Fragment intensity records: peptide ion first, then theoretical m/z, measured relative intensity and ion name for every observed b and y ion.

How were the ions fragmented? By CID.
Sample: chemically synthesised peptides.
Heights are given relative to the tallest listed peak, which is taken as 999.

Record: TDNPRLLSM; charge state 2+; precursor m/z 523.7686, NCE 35
	945.482;14 [y8]
	897.479;342 [b8]
	830.455;585 [y7]
	810.447;999 [b7]
	716.412;571 [y6]
	697.363;114 [b6]
	619.360;43 [y5]
	584.279;71 [b5]
	473.245;43 [y8^2]
	463.258;114 [y4]
	449.243;799 [b8^2]
	428.178;57 [b4]
	415.731;314 [y7^2]
	405.727;86 [b7^2]
	358.710;114 [y6^2]
	350.174;57 [y3]
	349.185;14 [b6^2]
	331.125;86 [b3]
	237.090;628 [y2]
	217.082;257 [b2]
	150.058;71 [y1]

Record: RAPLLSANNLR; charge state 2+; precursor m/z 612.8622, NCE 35
	1068.616;679 [y10]
	1050.605;380 [b10]
	997.579;999 [y9]
	937.521;380 [b9]
	900.526;40 [y8]
	823.478;240 [b8]
	787.442;220 [y7]
	709.436;220 [b7]
	674.358;240 [y6]
	638.398;120 [b6]
	587.326;80 [y5]
	551.366;400 [b5]
	534.812;60 [y10^2]
	525.806;100 [b10^2]
	516.289;40 [y4]
	499.293;120 [y9^2]
	469.264;100 [b9^2]
	438.282;160 [b4]
	412.243;40 [b8^2]
	402.246;20 [y3]
	325.198;40 [b3]
	294.167;20 [y5^2]
	288.203;60 [y2]
	228.146;100 [b2]
	175.119;40 [y1]

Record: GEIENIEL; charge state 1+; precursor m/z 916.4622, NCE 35
	785.368;450 [b7]
	730.398;50 [y6]
	656.325;999 [b6]
	617.314;40 [y5]
	543.241;90 [b5]
	488.271;30 [y4]
	429.198;20 [b4]
	300.155;30 [b3]